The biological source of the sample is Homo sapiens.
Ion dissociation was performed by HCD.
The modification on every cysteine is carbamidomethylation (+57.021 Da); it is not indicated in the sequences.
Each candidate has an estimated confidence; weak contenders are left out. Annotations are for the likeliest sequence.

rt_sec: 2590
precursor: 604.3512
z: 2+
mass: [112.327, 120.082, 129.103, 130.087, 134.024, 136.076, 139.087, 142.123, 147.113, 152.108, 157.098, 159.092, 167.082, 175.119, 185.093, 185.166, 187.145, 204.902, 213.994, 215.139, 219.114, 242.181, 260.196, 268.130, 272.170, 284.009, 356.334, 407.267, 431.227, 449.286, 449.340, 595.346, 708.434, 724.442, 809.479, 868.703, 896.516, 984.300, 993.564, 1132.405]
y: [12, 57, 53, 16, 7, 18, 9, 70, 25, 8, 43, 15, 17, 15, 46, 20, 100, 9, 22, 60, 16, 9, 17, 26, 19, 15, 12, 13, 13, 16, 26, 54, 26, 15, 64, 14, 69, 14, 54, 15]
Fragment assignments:
147.113	y1 +K
260.196	y2 +L
407.267	y3 +F
595.346	y5 +ST
708.434	y6 +L
809.479	y7 +T
896.516	y8 +S
993.564	y9 +P
215.139	b2 +IT
129.103	y1-H2O
130.087	y1-NH3
187.145	a2
157.098	int(PS-CO)
167.082	int(PS-H2O)
185.093	int(PS)
120.082	F immonium
Call: ITPSTLSTFLK
Estimated confidence: confident
Calculated monoisotopic mass: 1206.6860 Da; Explained intensity: 63%; Cleavages seen: 8 of 10; From protein: Tigger transposable element-derived protein 6 (TIGD6, Q17RP2); Protein positions: 39-49; Organism: Homo sapiens; Order taken from the database: I1-T2, S7-T8